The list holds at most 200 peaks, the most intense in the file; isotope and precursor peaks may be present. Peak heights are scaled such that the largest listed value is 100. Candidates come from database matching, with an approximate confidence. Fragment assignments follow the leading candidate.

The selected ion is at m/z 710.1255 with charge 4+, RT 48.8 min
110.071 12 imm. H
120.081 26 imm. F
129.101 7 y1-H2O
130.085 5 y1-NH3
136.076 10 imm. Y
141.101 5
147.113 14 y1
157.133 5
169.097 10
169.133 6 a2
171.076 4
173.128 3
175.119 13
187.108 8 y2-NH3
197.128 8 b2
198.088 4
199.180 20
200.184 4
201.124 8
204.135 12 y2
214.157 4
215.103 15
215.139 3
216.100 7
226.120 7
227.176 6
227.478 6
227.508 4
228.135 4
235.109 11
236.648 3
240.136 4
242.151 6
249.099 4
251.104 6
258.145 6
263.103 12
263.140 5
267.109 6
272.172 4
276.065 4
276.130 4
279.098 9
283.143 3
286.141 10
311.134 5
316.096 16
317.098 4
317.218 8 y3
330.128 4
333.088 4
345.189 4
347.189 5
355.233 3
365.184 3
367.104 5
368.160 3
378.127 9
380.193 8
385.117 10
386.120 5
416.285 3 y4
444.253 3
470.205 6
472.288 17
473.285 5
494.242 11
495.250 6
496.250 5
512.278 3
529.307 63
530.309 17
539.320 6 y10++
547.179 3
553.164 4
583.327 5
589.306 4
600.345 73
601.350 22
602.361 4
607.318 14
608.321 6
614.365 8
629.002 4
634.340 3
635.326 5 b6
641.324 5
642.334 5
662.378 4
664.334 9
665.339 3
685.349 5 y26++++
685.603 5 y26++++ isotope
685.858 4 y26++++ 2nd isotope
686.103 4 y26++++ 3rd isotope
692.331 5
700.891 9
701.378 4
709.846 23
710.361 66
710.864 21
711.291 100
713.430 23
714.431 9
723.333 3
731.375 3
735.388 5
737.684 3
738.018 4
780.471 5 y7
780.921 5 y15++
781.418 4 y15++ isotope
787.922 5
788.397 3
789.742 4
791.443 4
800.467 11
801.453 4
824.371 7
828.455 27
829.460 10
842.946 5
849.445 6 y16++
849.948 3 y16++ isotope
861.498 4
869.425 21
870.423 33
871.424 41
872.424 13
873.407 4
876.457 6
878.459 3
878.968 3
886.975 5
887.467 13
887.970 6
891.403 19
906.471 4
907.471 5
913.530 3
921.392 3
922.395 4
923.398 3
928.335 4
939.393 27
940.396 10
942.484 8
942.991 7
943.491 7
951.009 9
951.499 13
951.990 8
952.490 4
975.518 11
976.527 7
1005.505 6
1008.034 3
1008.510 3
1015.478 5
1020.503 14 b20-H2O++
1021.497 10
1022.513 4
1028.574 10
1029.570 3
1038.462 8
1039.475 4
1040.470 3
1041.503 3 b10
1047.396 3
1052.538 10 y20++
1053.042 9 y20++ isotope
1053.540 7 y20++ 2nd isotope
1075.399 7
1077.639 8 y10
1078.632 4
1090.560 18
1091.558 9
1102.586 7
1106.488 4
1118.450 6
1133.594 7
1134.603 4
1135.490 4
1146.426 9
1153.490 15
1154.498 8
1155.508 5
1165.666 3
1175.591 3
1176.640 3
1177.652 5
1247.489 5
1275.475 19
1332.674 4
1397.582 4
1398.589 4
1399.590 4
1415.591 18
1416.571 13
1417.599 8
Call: VPAGFYVGSYVHGAMHSPSLHNLVLGK
ID confidence: 90%
Modified residues: none; Formula: C131H197N35O34S; Calculated mass: 2836.4483 Da; Mass error: +8.7 ppm; Source protein: Elongation factor Ts, mitochondrial (TSFM, P43896); Organism: Bos taurus; Neutral mass: 2836.473 Da; Order taken from the database: A3-Y6, G8-Y10, G13-S17, P18-L20, H21-L23
Probable second peptide in the scan: EHINLGC[+57.0215]DVDFDIAGPSIR [z=3] - y1 175.119, b2 267.109, b3 380.193, y4 472.288, y5 529.307, y6 600.345, b5 607.318, y7 713.430, b7 824.371, y8 828.455, b8 939.393, y9 975.518, b9 1038.462, b10 1153.490, b12 1415.591

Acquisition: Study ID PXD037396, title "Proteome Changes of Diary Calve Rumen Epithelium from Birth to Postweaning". Sample origin: Bos taurus. Enzyme used for proteolysis: trypsin. Mass spectrometer: Q Exactive HF. Fragmentation method: HCD.